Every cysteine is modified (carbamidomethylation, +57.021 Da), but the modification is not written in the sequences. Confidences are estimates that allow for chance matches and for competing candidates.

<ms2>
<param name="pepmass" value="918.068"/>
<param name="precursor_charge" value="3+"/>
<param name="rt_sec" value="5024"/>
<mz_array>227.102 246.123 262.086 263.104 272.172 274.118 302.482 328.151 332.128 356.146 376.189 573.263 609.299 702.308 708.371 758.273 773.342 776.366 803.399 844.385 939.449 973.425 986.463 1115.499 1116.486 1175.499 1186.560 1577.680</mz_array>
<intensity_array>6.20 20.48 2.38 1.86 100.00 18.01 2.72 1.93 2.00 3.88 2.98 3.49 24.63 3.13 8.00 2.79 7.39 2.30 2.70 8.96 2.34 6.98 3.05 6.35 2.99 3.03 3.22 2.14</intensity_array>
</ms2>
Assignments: 272.172 [y2 +PR]; 573.263 [y5 +DAD]; 702.308 [y6 +E]; 773.342 [y7 +A]; 844.385 [y8 +A]; 973.425 [y9 +E]; 1175.499 [y11 +AM]; 274.118 [b2 +SW]; 1577.680 [b14]; 1116.486 [b10-H2O]; 246.123 [a2]; 332.128 [AME internal]
Leading candidate: SWSDYGSLTHQSLDAMEAAEDADPR
Estimated probability: 0.90
Mods: none
Formula: C115H170N32O45S
Cleavages seen: 8 of 24
Residues the ladder does not order: S1-W2, S3-D14, A15-M16, D21-D23, P24-R25

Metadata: Sample from Microbacterium sp. Recorded for this sample: strain: HG3. Enzyme used for proteolysis: trypsin. These spectra were measured on Q Exactive HF.